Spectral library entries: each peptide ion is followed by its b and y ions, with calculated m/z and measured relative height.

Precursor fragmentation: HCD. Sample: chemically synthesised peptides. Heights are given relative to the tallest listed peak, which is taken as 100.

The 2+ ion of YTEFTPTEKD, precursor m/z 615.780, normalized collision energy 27
134.045 → 2 = y1
262.140 → 21 = y2
265.118 → 75 = b2
295.145 → 5 = y5²⁺
345.669 → 2 = y6²⁺
391.182 → 9 = y3
394.161 → 20 = b3
483.724 → 2 = y8²⁺
492.230 → 6 = y4
534.248 → 7 = y9²⁺
541.229 → 7 = b4
589.283 → 100 = y5
642.277 → 7 = b5
690.330 → 45 = y6
837.399 → 48 = y7
966.441 → 81 = y8
969.420 → 1 = b8
1067.489 → 29 = y9

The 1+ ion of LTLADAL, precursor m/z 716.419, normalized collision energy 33
132.102 → 8 = y1
203.139 → 33 = y2
215.139 → 100 = b2
318.166 → 12 = y3
328.223 → 18 = b3
389.203 → 12 = y4
399.260 → 25 = b4
502.287 → 10 = y5
514.287 → 30 = b5
585.324 → 13 = b6
603.335 → 8 = y6

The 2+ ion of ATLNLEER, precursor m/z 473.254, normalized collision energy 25
173.092 → 33 = b2
175.119 → 5 = y1
304.162 → 14 = y2
330.669 → 2 = y5²⁺
387.211 → 24 = y6²⁺
400.219 → 7 = b4
433.204 → 34 = y3
437.735 → 9 = y7²⁺
513.303 → 2 = b5
546.288 → 40 = y4
660.331 → 100 = y5
773.415 → 92 = y6
874.463 → 6 = y7

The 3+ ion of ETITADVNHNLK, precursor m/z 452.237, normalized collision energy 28
147.113 → 9 = y1
231.098 → 4 = b2
260.197 → 3 = y2
313.174 → 2 = y5²⁺
362.709 → 10 = y6²⁺
374.240 → 6 = y3
420.222 → 23 = y7²⁺
455.741 → 52 = y8²⁺
506.265 → 100 = y9²⁺
511.299 → 8 = y4
562.807 → 13 = y10²⁺
613.330 → 2 = y11²⁺
625.342 → 18 = y5
724.410 → 10 = y6
839.437 → 26 = y7
910.474 → 12 = y8
1011.522 → 6 = y9